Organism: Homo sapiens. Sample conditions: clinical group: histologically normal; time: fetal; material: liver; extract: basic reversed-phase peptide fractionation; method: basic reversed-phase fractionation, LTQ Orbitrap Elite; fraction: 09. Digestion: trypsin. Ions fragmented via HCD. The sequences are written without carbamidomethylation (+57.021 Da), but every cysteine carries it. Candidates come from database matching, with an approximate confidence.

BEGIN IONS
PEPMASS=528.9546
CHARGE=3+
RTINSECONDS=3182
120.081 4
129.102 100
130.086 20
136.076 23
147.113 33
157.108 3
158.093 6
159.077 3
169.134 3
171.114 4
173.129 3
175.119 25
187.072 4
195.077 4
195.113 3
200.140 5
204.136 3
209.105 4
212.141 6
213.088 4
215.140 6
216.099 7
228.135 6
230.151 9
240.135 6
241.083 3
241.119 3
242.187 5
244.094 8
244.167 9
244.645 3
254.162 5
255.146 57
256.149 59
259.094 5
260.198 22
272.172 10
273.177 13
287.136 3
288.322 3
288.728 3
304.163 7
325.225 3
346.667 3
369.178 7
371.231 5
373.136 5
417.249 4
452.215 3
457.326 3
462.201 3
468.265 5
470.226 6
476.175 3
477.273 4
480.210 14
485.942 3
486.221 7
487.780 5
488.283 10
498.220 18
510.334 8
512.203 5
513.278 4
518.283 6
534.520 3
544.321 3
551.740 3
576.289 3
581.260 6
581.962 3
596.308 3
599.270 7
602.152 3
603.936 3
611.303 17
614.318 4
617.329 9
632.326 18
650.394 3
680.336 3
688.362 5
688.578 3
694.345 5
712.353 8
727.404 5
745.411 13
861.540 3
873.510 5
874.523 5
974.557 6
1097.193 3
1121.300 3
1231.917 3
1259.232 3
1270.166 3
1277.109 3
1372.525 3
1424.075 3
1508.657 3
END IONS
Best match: (-17.03)-QEKEITKLNEELK (prob. 0.99)
Protein: Early endosome antigen 1 (EEA1, Q15075)
Residues: 1136-1148
Ion assignments:
147.113 → y1
260.198 → y2
518.283 → y4
632.326 → y5
745.411 → y6
873.510 → y7
974.557 → y8
487.780 → y8 2+
544.321 → y9 2+
241.083 → b2
369.178 → b3
498.220 → b4
611.303 → b5
712.353 → b6
477.273 → b8 2+
129.102 → y1-H2O
130.086 → y1-NH3
242.187 → y2-H2O
371.231 → y3-H2O
614.318 → y5-H2O
727.404 → y6-H2O
480.210 → b4-H2O
694.345 → b6-H2O
468.265 → b8-H2O 2+
213.088 → a2
470.226 → a4
373.136 → int NEE
486.221 → int LNEE